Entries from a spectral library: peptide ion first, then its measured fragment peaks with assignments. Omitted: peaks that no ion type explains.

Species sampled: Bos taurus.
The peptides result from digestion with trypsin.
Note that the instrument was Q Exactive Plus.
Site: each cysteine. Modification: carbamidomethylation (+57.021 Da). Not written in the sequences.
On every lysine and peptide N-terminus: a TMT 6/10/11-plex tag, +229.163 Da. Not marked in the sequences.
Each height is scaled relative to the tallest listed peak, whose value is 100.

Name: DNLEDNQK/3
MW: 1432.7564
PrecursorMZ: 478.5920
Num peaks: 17
101.07 6 Q immonium
102.06 35 E immonium
230.17 73 intact tag
345.20 31 b1
376.27 72 y1
431.24 23 a2
459.24 100 b2
487.31 18 y2-NH3
504.33 13 y2
544.33 29 a3
572.32 42 b3
601.35 6 y3-NH3
618.37 6 y3
701.37 12 b4
716.38 14 y4-NH3
733.40 6 y4
816.39 14 b5
Match confidence: high, 99%